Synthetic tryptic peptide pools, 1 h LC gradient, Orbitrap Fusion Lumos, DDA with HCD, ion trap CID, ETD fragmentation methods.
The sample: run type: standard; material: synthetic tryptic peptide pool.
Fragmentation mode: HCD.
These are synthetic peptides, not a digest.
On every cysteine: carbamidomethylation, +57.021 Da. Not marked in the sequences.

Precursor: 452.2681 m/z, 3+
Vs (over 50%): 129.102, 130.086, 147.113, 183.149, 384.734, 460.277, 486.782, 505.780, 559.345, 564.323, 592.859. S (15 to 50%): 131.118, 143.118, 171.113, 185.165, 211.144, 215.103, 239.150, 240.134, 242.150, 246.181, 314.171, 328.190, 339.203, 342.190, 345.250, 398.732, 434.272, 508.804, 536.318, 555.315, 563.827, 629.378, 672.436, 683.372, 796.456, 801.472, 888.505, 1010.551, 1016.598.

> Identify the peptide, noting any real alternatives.
PLQKSEIVDVVK
Est. probability: 0.99
Lower-ranked matches: n/a

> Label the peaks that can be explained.
y1: 147.11
y2: 246.18
y3: 345.25
y4: 460.28
y5: 559.35
y6: 672.44
y7: 801.47
y8: 888.51
y9: 1016.60
y9(2+): 508.80
y11(2+): 629.38
b2: 211.14
b3: 339.20
b6: 683.37
b6(2+): 342.19
b7: 796.46
b7(2+): 398.73
b9: 1010.55
b9(2+): 505.78
b10(2+): 555.32
y1-18: 129.10
y1-17: 130.09
y10-18(2+): 563.83
y10-17(2+): 564.32
b5-18: 536.32
a2: 183.15
internal VD: 215.10
internal LQ: 242.15
internal VDV: 314.17
internal IVD: 328.19

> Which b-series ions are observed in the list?
b2, b3, b6, b7, b9 and b10.

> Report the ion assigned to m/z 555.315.
m/z: 555.315 | Ion: b10(2+) | Description: the first 10 residues (PLQKSEIVDV), charge 2+